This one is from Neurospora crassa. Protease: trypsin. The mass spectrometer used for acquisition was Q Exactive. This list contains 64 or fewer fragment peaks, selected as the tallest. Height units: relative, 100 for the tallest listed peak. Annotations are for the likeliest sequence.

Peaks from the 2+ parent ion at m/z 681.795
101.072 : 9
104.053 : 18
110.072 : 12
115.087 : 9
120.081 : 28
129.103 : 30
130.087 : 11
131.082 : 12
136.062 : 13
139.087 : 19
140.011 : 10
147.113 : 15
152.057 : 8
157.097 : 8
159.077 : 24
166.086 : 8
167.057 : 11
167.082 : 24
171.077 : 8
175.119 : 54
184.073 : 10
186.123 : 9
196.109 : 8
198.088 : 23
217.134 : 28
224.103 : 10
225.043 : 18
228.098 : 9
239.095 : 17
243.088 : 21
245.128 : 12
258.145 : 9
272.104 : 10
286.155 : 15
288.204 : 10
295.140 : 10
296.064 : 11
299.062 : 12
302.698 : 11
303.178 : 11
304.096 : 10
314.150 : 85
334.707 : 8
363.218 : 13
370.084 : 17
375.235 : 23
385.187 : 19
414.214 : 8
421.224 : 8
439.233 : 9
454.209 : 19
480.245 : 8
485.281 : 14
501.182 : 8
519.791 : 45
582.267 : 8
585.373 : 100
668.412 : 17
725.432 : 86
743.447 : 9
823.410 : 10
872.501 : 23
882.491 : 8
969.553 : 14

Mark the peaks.
y1+ = 175.119; y2+ = 288.204; y3+ = 375.235; y5+ = 585.373; y7+ = 823.410; b3+ = 296.064; y6-H3PO4+ = 668.412; y6-H3PO4++ = 334.707; y7-H3PO4+ = 725.432; y7-H3PO4++ = 363.218; y8-H3PO4+ = 872.501; y9-H3PO4+ = 969.553; y9-H3PO4++ = 485.281; b3-H3PO4+ = 198.088; b4-H3PO4+ = 295.140; a2+ = 101.072; immonium F = 120.081

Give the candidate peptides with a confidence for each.
AGS(ph)PFGT(ph)PLSIR
Chance of being right: 99%
Alternatives: none in contention

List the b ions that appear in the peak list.
b3.

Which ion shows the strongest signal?
The signal at m/z 585.373 corresponds to y5+, namely the last 5 residues (PLSIR), charge 1+.

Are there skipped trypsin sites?
No, none.

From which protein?
Uncharacterized protein (NCU04059, Q7RZF8), residues 387 to 398.